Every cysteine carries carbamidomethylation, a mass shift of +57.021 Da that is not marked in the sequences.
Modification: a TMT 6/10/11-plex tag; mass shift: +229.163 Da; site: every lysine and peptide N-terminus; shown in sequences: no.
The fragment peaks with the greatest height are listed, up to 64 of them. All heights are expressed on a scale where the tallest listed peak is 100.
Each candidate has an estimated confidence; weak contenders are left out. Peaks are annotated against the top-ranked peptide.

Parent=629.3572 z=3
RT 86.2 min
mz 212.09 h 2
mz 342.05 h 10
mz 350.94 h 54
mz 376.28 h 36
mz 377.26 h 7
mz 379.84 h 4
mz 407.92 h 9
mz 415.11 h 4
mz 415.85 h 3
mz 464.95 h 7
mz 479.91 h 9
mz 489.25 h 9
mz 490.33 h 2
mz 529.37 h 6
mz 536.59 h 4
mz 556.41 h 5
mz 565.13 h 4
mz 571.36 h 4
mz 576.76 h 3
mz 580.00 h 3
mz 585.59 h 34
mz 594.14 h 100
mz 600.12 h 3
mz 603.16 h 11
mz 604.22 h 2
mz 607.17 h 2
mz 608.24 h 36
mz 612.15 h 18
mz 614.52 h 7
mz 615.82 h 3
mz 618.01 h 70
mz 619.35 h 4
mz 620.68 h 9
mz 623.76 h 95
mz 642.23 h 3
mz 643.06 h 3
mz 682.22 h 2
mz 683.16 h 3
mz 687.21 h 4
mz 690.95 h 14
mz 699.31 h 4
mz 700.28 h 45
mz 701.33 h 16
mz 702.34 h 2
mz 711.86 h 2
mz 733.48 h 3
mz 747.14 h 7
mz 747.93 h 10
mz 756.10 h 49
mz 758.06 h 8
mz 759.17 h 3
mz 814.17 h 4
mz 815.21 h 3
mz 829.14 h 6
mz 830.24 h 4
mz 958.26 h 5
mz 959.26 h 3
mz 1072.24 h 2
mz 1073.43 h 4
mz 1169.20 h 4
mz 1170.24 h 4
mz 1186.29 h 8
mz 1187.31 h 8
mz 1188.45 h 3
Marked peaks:
594.14: b9 2+
350.94: y4 2+
756.10: b12 2+
700.28: y4
376.28: y1
701.33: y4 isotope
603.16: y3
479.91: b7 2+
407.92: y5 2+
489.25: y2
1186.29: b9
377.26: y1 isotope
529.37: y7 2+
958.26: b7
699.31: b11 2+
536.59: b8 2+
415.11: b6 2+
687.21: b4
814.17: y5
959.26: b7 isotope
600.12: y9 2+
642.23: b10 2+
490.33: y2 isotope
604.22: y3 isotope
1072.24: b8
First choice: VLNMAAENNPNIK 99%
Chemical formula: C76[13C]8H142N20[15N]2O24S
Theoretical neutral mass: 1885.0497 Da
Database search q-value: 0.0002
Measured neutral mass: 1885.050 Da

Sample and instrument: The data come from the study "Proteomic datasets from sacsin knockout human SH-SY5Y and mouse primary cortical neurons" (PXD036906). The biological source of the sample is Mus musculus. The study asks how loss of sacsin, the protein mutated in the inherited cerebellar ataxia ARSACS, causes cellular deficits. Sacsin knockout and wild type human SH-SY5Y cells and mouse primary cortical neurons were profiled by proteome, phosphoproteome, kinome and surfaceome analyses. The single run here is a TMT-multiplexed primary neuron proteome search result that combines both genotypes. The peptides result from digestion with trypsin. Fragmentation type: CID. Fragment m/z values are accurate only to about 0.5.